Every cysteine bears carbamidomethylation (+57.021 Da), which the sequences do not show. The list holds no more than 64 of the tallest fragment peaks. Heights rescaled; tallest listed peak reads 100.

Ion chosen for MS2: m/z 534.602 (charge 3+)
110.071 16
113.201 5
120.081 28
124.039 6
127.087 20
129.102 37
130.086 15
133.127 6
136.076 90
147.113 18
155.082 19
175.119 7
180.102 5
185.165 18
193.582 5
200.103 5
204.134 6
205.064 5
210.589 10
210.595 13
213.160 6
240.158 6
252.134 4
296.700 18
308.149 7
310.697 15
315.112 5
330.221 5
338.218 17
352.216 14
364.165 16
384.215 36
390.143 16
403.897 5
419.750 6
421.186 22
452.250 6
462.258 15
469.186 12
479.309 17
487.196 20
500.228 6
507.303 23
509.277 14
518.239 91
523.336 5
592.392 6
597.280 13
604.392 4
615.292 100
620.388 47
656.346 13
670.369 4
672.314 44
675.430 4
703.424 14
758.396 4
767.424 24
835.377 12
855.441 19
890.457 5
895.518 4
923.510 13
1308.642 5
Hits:
- PPRGVLM[Oxidation]YGPPGCGK	99%
Mods: oxidation on M7; Chemical formula: C70H112N20O19S2; Cleavages seen: 10 of 14; Protein: 26S proteasome regulatory subunit 6B (PSMC4, P43686); Protein positions: 198-212; Species: Homo sapiens; Observed mass: 1600.784 Da; Order not shown by the fragments: P1-V5
Ion assignments: y1 +K at 147.113; y2 +G at 204.134; y3 +C at 364.165; y4 +G at 421.186; y5 +P at 518.239; y6 +P at 615.292; y6++ at 308.149; y7 +G at 672.314; y8 +Y at 835.377; b5 at 507.303; b6 +L at 620.388; b6++ at 310.697; b7 +M[Oxidation] at 767.424; b7++ at 384.215; y1-H2O at 129.102; y1-NH3 at 130.086; b7-CH4SO at 703.424; b9-CH4SO at 923.510; a5 at 479.309; a6 at 592.392; internal GP-CO at 127.087; internal GP at 155.082; internal VL-CO at 185.165; internal VL at 213.160; internal GPP at 252.134; internal PGC at 315.112; internal PPGCG at 469.186; internal PRGVL at 523.336; internal PRGVLM[Oxidation] at 670.369; Imm-Y at 136.076

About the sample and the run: The analysed material came from Homo sapiens. Recorded for this sample: material: T lymphocyte nuclei; silac mix: resting vs IL-2 stimulated 5 min. Tandem mass spectra were obtained by HCD.